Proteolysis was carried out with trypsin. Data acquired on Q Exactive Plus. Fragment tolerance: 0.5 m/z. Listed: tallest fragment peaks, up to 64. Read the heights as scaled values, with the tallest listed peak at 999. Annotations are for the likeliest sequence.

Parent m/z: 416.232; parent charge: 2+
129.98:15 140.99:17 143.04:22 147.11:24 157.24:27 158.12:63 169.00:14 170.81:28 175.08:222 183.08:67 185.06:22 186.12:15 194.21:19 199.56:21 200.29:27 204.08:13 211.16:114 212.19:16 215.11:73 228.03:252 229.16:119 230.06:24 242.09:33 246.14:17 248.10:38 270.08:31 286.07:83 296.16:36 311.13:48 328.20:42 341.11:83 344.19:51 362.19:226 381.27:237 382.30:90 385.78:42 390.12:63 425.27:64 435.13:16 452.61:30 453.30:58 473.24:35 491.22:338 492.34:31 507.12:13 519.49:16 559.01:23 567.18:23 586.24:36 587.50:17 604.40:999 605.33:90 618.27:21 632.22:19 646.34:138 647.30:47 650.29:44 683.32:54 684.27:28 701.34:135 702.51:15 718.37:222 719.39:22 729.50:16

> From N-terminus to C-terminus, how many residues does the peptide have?
Residue count: 7.

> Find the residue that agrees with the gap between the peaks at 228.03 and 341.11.
The distance between the peaks is 113.08, which fits the residue mass of leucine or isoleucine (L/I), 113.08.

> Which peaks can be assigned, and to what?
147.11 [y1] | 211.16 [b2-NH3] | 228.03 [b2] | 248.10 [y2] | 341.11 [b3] | 344.19 [y3-H2O] | 362.19 [y3] | 453.30 [b4-NH3] | 473.24 [y4-H2O] | 491.22 [y4] | 492.34 [y4 isotope] | 567.18 [b5-NH3] | 586.24 [y5-H2O] | 604.40 [y5] | 605.33 [y5 isotope] | 701.34 [y6-NH3] | 702.51 [y6-NH3 isotope] | 718.37 [y6] | 719.39 [y6 isotope]

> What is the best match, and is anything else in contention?
LNLENTK
Confidence: 99%
Alternatives: -

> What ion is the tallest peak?
Assignment for m/z 604.40: y5, i.e. the last 5 residues (LENTK), charge 1+.

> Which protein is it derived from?
Immunity protein WapI (wapI, Q07836), residues 130 to 136.